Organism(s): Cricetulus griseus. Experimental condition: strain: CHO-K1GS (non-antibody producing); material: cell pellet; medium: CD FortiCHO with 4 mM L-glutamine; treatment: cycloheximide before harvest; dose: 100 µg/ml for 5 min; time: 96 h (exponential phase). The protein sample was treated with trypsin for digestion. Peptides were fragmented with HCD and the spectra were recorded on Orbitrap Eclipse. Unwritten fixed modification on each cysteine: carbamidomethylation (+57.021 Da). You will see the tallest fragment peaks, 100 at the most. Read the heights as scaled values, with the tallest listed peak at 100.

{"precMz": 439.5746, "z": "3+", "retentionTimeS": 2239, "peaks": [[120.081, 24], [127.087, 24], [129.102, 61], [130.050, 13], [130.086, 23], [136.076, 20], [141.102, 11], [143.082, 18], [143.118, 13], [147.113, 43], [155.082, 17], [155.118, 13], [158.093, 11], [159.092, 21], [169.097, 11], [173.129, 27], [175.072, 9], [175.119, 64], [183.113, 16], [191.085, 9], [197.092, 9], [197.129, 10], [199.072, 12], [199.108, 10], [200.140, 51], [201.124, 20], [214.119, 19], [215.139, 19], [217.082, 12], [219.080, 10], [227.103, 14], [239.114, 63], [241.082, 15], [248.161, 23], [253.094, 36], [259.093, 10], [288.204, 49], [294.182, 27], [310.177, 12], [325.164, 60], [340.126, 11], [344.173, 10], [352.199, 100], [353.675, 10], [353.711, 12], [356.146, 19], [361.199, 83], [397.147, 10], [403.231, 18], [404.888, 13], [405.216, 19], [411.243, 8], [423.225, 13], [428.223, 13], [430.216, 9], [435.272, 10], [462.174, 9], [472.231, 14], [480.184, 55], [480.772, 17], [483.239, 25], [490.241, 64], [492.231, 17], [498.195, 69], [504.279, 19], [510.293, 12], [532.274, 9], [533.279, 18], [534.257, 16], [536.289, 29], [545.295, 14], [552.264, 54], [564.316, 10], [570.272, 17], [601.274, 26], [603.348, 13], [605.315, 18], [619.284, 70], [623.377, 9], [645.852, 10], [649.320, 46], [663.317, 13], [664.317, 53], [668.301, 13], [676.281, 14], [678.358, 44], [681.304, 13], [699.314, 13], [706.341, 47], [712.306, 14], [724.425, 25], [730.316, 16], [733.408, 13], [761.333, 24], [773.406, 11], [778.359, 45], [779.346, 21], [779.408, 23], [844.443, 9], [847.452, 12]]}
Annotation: y1 +K = 147.113 | y2 +T = 248.161 | y4 +DE = 492.231 | y5 +L = 605.315 | y6 +K = 733.408 | y7 +N = 847.452 | y8²⁺ +L = 480.772 | y9²⁺ +E = 545.295 | y1-H2O = 129.102 | y1-NH3 = 130.086 | y9-H2O²⁺ = 536.289 | a2 = 200.140
Possible sequences:
#1 NIELNKLDETK (very likely, 90%)
PTMs: none | Calculated mass: 1315.6983 Da | Precursor error: +2.7 ppm | Cleavages seen: 8 of 10 | Stretches of unproven order: N1-I2, D8-E9
Apparently also in the isolation window: DHSGTLGPEEFK, 3+, precursor 439.54. Ions: b2 = 253.094 | y2 = 294.182 | b3 = 340.126 | b4 = 397.147 | y3 = 423.225 | b5 = 498.195 | y4 = 552.264 | y5 = 649.320 | b7 = 668.301 | y6 = 706.341